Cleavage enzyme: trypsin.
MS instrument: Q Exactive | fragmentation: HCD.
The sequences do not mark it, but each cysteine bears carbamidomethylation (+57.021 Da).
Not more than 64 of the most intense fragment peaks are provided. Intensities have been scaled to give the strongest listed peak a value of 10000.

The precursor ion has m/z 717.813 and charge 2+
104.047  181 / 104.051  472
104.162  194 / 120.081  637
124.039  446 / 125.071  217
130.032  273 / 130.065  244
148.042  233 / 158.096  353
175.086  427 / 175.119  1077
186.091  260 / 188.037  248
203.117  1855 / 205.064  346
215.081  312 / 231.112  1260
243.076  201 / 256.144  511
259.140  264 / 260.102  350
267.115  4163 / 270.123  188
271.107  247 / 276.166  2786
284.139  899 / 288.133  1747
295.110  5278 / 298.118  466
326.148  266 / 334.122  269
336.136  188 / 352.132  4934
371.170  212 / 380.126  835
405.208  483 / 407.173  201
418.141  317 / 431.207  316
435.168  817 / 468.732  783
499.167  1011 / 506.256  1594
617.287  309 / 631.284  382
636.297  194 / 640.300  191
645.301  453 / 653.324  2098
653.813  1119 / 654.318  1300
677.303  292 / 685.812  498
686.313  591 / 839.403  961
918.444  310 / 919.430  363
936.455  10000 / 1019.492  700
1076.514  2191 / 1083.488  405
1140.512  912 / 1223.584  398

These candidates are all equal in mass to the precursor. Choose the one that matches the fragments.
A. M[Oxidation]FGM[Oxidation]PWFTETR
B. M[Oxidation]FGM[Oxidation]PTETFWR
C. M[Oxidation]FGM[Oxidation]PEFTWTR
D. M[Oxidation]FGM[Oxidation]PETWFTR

A: M[Oxidation]FGM[Oxidation]PWFTETR. Totals of matched b and y ions: 13 for A, 9 for B, 10 for C and 10 for D.

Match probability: 0.99
Fragment annotation:
  104.05 imm(M)
  120.08 imm(F)
  175.12 y1+
  205.06 int(GM[Oxidation])
  231.11 b2-CH4SO+
  256.14 int(PW-CO)
  259.14 y2-NH3+
  267.12 a2+
  276.17 y2+
  284.14 int(PW)
  288.13 b3-CH4SO+
  295.11 b2+
  334.12 b3-H2O+
  352.13 b3+
  405.21 y3+
  431.21 int(PWF)
  435.17 b4-CH4SO+
  468.73 y7++
  499.17 b4+
  506.26 y4+
  636.30 y5-NH3+
  653.32 y5+
  685.81 parent-CH4SO++
  686.31 parent-CH4SO++ M+1
  839.40 y6+
  918.44 y7-H2O+
  919.43 y7-NH3+
  936.46 y7+
  1019.49 y8-CH4SO+
  1076.51 y9-CH4SO+
  1083.49 y8+
  1140.51 y9+
  1223.58 y10-CH4SO+